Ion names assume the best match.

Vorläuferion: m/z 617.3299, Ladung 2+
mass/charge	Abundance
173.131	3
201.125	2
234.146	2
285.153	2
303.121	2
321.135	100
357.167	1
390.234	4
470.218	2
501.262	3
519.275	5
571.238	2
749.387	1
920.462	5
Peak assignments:
  173.131 a2
  201.125 b2
  234.146 y2
  390.234 y4
  501.262 y5-H2O
  519.275 y5
  749.387 y7
  920.462 y9
Likeliest peptide: SIIGNMVEGVSK, probability 50% or SLLGNMVEGVSK, probability 50%
Neutral mass: 1232.645 Da

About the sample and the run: Runs appear to come from Bacillus subtilis samples labelled with group letters B, C and D, each measured in four sets. Cleaved with trypsin.